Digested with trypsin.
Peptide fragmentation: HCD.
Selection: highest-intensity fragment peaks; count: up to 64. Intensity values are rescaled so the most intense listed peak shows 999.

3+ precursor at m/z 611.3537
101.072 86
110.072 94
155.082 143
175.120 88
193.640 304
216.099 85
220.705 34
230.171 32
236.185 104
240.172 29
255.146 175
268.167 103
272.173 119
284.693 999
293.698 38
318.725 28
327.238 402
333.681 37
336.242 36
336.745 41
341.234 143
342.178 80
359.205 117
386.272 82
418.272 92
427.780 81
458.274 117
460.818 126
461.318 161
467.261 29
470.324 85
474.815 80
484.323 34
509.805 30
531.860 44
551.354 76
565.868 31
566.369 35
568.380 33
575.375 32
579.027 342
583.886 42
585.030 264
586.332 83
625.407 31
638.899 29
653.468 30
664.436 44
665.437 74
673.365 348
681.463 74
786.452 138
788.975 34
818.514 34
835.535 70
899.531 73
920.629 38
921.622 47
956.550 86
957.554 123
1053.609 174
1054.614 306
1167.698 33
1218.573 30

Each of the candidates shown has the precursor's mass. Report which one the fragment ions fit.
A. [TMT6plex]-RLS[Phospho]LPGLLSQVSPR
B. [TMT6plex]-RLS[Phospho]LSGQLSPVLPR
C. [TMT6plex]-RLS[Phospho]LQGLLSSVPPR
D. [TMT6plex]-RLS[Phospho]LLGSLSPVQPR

(A)
Compare the matched b and y ions: 14 for A, 7 for B, 6 for C and 6 for D.

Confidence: 0.99
Fragment ions: imm Q at 101.072 | int PG at 155.082 | y1 at 175.120 | b1^2 at 193.640 | int SQ at 216.099 | intact tag at 230.171 | y2-NH3 at 255.146 | int LPG at 268.167 | y2 at 272.173 | b3-H3PO4^2 at 284.693 | b3^2 at 333.681 | b4-H3PO4^2 at 341.234 | y3-NH3 at 342.178 | y3 at 359.205 | b1 at 386.272 | b6-H3PO4^2 at 418.272 | y4 at 458.274 | b6^2 at 467.261 | b7-H3PO4^2 at 474.815 | b3-H3PO4 at 568.380 | y5 at 586.332 | b10-H3PO4^2 at 638.899 | y6 at 673.365 | b4-H3PO4 at 681.463 | y7 at 786.452 | b6-H3PO4 at 835.535 | y8 at 899.531 | y9 at 956.550 | y10 at 1053.609